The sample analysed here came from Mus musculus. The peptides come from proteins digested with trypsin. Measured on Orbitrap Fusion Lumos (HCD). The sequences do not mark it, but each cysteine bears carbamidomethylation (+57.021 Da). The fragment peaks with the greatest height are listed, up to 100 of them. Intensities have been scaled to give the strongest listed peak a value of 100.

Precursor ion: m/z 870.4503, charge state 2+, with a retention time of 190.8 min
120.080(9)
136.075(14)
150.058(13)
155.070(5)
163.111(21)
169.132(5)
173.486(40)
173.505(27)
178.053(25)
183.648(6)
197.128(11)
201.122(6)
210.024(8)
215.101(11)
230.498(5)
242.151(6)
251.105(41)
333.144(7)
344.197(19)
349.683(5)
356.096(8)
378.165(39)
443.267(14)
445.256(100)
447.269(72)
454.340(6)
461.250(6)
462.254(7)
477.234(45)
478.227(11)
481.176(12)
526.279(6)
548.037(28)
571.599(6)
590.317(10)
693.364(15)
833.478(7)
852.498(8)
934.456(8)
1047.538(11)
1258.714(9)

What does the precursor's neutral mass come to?
It comes to 1738.886 Da, via (m/z − 1.00728) × 2.

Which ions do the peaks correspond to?
150.058	y1
251.105	y2
693.364	y6
215.101	b2
378.165	b3
477.234	b4
590.317	b5
934.456	b8
1047.538	b9
344.197	int(PVF)
443.267	int(PVFV)
120.080	immonium F
136.075	immonium Y

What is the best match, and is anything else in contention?
1. DVYVITDQIPVFVTM (confidence 99%)

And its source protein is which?
Transmembrane glycoprotein NMB (Gpnmb, Q99P91), residues 228 to 242.